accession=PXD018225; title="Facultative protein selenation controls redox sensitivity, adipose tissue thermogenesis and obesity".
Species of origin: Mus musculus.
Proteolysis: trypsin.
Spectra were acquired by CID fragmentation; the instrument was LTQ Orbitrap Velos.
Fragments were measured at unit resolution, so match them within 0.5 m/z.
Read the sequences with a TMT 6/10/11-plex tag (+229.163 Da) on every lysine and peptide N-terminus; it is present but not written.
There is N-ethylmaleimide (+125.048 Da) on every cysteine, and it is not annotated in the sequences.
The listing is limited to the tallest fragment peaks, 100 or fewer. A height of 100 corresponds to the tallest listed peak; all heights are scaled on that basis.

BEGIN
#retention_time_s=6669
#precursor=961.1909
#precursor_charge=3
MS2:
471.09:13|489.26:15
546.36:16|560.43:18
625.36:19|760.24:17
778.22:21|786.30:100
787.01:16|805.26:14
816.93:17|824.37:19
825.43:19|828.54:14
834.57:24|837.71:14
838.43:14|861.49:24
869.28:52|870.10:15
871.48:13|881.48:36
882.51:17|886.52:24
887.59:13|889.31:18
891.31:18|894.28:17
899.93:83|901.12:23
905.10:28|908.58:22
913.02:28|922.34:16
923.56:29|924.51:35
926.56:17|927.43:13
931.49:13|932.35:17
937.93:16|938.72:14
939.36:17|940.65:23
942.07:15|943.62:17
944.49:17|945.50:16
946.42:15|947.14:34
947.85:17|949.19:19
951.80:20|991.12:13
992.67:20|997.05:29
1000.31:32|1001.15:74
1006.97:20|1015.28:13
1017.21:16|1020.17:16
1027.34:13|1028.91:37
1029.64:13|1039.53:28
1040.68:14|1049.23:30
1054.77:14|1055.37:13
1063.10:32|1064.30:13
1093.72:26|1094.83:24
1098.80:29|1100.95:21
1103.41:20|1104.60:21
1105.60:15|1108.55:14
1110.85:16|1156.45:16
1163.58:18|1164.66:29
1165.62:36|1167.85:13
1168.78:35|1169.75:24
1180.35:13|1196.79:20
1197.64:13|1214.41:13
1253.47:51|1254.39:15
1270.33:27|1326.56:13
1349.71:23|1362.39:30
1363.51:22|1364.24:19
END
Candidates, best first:
* LQPHEFQ[Deamidated]GGTFTISNLGMFGIK | 45%
* LQPHEFQGGTFTISNLGMFGIK picked at isotope +1 | 25%
* LQPHEFQGGTFTISN[Deamidated]LGMFGIK | 10%
* LQ[Deamidated]PHEFQGGTFTISNLGMFGIK | 5%
Source protein: Dihydrolipoyllysine-residue acetyltransferase component of pyruvate dehydrogenase complex, mitochondrial (Dlat, Q8BMF4)
Taxon: Mus musculus
Fragment matches (first sequence): 489.26: y2; 546.36: y3; 824.37: y5; 834.57: b5; 881.48: y6; 882.51: y6 M+1; 886.52: y15^2; 944.49: b15^2; 1001.15: b16^2; 1029.64: b17^2; 1108.55: y8; 1168.78: b19^2; 1253.47: b21^2; 1270.33: y21^2